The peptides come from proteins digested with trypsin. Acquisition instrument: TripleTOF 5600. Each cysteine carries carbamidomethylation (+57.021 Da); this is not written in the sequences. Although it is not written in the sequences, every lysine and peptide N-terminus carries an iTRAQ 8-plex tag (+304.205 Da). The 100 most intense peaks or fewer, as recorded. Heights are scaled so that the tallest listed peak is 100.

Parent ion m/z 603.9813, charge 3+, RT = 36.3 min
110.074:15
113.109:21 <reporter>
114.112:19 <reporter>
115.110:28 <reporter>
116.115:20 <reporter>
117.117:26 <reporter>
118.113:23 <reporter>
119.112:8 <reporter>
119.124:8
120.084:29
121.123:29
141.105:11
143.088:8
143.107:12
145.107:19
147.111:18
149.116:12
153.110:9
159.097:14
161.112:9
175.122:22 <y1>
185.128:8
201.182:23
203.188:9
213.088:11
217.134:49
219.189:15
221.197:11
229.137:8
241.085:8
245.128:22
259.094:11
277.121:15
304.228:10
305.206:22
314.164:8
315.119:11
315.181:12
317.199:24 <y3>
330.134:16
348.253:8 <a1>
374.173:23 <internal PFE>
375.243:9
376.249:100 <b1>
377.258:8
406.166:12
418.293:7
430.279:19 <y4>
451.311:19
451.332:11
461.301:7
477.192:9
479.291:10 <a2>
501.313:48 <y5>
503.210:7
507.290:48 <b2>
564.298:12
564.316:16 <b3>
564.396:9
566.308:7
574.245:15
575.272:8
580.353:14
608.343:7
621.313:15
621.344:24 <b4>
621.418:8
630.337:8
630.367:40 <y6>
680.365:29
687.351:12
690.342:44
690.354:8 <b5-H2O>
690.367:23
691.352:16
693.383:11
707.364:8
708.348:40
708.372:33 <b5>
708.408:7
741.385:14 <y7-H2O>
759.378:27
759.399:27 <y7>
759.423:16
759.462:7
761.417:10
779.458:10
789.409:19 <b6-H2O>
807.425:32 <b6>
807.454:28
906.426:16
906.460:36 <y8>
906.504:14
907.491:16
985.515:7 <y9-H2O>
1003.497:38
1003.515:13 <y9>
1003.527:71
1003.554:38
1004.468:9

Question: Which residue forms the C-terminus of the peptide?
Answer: That is arginine (R).

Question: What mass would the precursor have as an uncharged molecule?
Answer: First m/z − 1.00728, then × 3: 1808.922 Da.

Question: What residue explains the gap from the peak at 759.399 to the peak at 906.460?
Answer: That is a gap of 147.061, so it matches phenylalanine (F) (residue mass 147.068).

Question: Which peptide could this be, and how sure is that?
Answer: AMGGSVPFEEALAAR
Probability: 0.99

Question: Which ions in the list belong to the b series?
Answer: b1, b2, b3, b4, b5 and b6.

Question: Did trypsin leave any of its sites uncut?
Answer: Zero missed sites.

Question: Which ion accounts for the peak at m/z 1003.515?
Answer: The identity of the m/z 1003.515 peak is y9: the last 9 residues (PFEEALAAR), charge 1+.